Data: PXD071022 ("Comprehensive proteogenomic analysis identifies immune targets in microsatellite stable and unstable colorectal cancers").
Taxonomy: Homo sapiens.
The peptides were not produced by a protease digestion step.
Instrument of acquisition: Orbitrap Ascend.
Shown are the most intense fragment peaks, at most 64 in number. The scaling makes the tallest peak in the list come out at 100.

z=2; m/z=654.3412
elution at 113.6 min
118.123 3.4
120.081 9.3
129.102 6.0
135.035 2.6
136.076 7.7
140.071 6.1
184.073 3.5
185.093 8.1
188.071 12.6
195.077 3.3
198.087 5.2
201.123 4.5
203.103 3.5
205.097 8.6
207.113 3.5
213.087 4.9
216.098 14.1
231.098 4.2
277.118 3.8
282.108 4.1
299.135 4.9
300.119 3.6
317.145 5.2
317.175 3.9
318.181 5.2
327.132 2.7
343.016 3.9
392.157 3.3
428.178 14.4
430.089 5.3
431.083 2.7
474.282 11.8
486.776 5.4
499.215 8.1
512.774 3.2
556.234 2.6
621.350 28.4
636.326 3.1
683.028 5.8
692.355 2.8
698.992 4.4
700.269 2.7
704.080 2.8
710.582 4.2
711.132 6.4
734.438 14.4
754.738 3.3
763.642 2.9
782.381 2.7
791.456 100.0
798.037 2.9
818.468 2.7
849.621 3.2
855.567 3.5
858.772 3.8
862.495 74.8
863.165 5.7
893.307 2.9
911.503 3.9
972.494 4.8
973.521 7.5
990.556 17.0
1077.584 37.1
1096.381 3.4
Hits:
1) ETSQAGLFRLW, probability 99%
Chemical formula: C60H90N16O17; Theoretical neutral mass: 1306.6670 Da; Bonds covered: 9 of 10; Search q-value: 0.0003; Protein match: DNA polymerase epsilon catalytic subunit A (POLE, Q07864); Protein positions: 1338-1348; Species: Homo sapiens; Measured neutral mass: 1306.668 Da; Residues whose order the peaks leave open: E1-T2
Fragment ions: {"791.456": "y6", "862.495": "y7", "1077.584": "y9", "621.350": "y4", "990.556": "y8", "734.438": "y5", "428.178": "b4-18", "216.098": "SQ internal", "474.282": "y3", "120.081": "imm F", "205.097": "y1", "499.215": "b5-18", "973.521": "y8-17", "317.145": "TSQ internal", "318.181": "y2", "198.087": "SQ-18 internal", "213.087": "b2-18", "299.135": "TSQ-18 internal", "972.494": "b9-18", "231.098": "b2", "300.119": "b3-18", "203.103": "a2", "556.234": "b6-18"}